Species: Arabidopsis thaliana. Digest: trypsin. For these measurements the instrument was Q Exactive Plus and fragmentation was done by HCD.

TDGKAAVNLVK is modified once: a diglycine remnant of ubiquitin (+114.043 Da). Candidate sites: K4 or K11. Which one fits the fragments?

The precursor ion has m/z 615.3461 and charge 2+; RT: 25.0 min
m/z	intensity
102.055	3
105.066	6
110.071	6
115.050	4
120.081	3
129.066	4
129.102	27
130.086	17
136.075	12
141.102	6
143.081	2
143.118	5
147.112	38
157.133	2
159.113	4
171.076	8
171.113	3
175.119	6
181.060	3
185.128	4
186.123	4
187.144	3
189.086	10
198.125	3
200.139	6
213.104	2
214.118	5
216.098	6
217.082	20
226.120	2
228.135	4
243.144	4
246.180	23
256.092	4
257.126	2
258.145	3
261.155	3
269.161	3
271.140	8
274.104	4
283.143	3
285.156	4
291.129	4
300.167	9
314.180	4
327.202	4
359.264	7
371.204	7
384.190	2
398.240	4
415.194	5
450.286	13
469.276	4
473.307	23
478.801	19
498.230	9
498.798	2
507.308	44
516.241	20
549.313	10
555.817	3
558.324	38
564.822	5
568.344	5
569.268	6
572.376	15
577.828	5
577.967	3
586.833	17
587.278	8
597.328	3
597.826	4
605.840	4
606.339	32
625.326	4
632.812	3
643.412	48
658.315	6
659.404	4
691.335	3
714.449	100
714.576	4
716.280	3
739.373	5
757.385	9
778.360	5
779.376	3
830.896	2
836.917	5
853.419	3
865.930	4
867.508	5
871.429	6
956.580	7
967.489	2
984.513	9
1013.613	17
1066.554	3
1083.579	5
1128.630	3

Site: K4. Peptide: TDGK(gg)AAVNLVK. It is K4, and not K11, that fits y1 at 147.112, y6 at 643.412 and y7 at 714.449.

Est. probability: 99%
Matched peaks: 129.102 y1-H2O | 130.086 y1-NH3 | 143.081 internal-AA | 143.118 internal-AV-CO | 147.112 y1 | 171.113 internal-AV | 186.123 internal-VN-CO | 189.086 a2 | 200.139 internal-NL-CO | 214.118 internal-VN | 217.082 b2 | 228.135 internal-NL | 246.180 y2 | 256.092 b3-H2O | 274.104 b3 | 285.156 internal-AVN | 300.167 internal-GK(gg) | 314.180 internal-K(gg)A | 327.202 internal-VNL | 359.264 y3 | 371.204 internal-GK(gg)A | 398.240 internal-AVNL | 415.194 internal-DGK(gg) | 473.307 y4 | 478.801 y8 2+ | 498.230 b4-H2O | 498.798 y9-NH3 2+ | 507.308 y9 2+ | 516.241 b4 | 555.817 y10-H2O 2+ | 564.822 y10 2+ | 569.268 b5-H2O | 572.376 y5 | 587.278 b5 | 606.339 p-H2O 2+ | 643.412 y6 | 658.315 b6 | 714.449 y7 | 739.373 b7-H2O | 757.385 b7 | 853.419 b8-H2O | 871.429 b8 | 956.580 y8 | 967.489 b9-NH3 | 984.513 b9 | 1013.613 y9 | 1066.554 b10-NH3 | 1083.579 b10 | 1128.630 y10